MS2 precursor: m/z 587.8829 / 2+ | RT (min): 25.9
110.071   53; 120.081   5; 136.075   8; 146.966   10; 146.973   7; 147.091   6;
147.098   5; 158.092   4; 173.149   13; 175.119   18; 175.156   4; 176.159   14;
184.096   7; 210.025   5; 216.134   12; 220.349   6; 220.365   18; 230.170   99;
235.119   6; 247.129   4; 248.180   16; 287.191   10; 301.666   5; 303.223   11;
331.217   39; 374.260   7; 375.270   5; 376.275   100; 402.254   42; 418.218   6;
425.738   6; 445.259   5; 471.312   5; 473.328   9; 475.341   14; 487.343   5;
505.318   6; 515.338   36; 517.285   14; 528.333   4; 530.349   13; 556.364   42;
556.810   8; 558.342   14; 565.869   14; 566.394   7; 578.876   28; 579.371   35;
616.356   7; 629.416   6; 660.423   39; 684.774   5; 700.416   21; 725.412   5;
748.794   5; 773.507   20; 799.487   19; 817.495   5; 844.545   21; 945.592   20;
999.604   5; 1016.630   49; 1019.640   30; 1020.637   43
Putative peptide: [TMT6plex]-TALANVK[TMT6plex]
Confidence in the match: 0.98
Molecular formula: C47[13C]8H97N11[15N]2O14
Bond coverage: 5 of 6
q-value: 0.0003
Residues whose order the peaks leave open: A4-N5
Peak identities:
230.17,cleaved tag
303.22,a1
331.22,b1
374.26,a2
376.28,y1
402.25,b2
475.34,y2
487.34,a3
515.34,b3
578.88,p-H2O(2+)
579.37,p-NH3(2+)
660.42,y4
700.42,b5
773.51,y5
799.49,b6
844.55,y6

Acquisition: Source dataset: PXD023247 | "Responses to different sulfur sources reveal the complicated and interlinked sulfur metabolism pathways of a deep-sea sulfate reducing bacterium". The specimen is from Oceanidesulfovibrio marinus. The sample: run type: fraction series; strain: CS1; material: cells. The proteins underwent trypsin digestion. Instrument = Q Exactive Plus; fragmentation = HCD.